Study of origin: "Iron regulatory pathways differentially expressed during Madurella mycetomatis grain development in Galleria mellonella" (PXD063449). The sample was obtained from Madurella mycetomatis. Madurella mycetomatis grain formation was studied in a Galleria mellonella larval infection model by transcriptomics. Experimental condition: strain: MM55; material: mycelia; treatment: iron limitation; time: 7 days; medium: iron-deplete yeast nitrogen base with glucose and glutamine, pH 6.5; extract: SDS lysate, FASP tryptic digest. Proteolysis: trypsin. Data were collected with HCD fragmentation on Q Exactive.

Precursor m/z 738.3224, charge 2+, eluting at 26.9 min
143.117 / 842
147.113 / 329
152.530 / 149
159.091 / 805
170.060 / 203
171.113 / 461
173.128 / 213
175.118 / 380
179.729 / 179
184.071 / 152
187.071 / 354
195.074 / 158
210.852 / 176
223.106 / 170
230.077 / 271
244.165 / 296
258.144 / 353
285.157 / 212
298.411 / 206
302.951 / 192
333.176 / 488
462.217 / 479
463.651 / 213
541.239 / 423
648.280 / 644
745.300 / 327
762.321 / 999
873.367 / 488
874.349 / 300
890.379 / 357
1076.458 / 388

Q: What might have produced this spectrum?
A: GLNDWQNGEEGEK [99%]

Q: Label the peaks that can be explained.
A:
  762.321 y7+
  143.117 a2+
  159.091 immonium W
  648.280 y6+
  333.176 y3+
  462.217 y4+
  171.113 b2+
  1076.458 y9+
  890.379 y8+
  187.071 int(GE)
  258.144 y2-H2O+
  147.113 y1+
  745.300 y7-NH3+
  230.077 int(ND)
  285.157 b3+